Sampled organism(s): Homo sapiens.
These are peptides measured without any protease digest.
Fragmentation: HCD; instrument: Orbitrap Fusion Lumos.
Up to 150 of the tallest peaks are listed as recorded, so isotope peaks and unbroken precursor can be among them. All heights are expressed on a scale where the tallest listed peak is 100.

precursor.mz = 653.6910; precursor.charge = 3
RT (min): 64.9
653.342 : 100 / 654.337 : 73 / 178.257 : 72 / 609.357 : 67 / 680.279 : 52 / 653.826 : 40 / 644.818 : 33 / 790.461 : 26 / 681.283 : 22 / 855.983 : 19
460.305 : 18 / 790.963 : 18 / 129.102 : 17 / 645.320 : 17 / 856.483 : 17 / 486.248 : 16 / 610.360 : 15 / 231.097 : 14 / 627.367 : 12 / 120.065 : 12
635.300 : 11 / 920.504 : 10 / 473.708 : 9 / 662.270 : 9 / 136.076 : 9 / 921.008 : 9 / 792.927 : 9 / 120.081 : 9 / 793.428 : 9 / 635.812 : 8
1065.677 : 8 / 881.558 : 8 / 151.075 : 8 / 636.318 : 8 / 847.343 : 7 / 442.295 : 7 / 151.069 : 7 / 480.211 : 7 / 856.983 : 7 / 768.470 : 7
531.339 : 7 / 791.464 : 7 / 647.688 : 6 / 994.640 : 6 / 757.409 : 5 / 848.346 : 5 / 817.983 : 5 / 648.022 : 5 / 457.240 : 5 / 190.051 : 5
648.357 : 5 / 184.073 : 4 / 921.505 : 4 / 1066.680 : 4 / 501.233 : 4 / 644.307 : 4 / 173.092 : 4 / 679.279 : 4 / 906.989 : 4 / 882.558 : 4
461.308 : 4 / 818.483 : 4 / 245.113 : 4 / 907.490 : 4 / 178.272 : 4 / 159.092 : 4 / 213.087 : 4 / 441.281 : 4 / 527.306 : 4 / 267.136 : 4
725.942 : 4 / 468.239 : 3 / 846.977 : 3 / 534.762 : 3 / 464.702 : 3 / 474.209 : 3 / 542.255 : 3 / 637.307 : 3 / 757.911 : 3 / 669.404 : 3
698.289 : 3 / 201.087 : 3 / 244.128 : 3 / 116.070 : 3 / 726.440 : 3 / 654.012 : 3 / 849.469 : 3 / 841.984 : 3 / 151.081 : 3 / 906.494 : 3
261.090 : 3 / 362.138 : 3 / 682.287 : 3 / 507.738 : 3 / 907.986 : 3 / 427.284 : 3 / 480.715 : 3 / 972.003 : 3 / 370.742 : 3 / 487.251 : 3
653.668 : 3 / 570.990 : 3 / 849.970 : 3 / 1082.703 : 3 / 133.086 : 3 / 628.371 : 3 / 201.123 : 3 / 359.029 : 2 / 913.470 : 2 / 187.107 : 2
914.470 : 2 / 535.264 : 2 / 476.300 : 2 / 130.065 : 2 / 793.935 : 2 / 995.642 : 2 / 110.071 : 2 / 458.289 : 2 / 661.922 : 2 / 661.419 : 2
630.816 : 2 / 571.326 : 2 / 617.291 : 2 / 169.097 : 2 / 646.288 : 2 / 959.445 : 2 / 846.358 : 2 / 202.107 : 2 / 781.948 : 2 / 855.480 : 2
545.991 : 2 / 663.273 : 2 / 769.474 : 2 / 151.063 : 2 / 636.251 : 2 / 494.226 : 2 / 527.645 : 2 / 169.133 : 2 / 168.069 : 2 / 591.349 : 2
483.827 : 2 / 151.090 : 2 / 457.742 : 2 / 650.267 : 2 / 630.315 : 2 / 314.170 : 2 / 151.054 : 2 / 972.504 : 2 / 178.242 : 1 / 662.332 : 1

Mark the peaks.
{"120.065": "y1 +T", "201.087": "b2 +(ac)-AS", "669.404": "b6", "768.470": "b7 +V", "881.558": "b8 +I", "441.281": "b8++", "994.640": "b9 +L", "1065.677": "b10 +A", "661.419": "b13++ +KGA", "725.942": "b14++ +E", "790.461": "b15++ +E", "855.983": "b16++ +M", "920.504": "b17++ +E", "231.097": "y2-H2O", "362.138": "y3-H2O", "781.948": "b15-NH3++", "846.977": "b16-H2O++", "173.092": "a2", "647.688": "prec-H2O+++", "648.022": "prec-H2O+++ M+1", "648.357": "prec-H2O+++ M+2", "661.922": "b13++ M+1", "726.440": "b14++ M+1", "769.474": "b7 M+1", "790.963": "b15++ M+1", "791.464": "b15++ M+2", "856.483": "b16++ M+1", "856.983": "b16++ M+2", "882.558": "b8 M+1", "921.008": "b17++ M+1", "921.505": "b17++ M+2", "995.642": "b9 M+1", "1066.680": "b10 M+1"}

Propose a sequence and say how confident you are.
(ac)-ASKRALVILAKGAEEMET [0.99]

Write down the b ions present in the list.
b2, b6, b7, b8, b9, b10, b13, b14, b15, b16 and b17.

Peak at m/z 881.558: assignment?
m/z 881.558: b8, the first 8 residues (ASKRALVI), charge 1+.

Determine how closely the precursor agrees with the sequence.
The calculated m/z comes out at 653.6908, for an error of +0.3 ppm.

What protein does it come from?
Parkinson disease protein 7 (PARK7, Q99497), residues 2 to 19.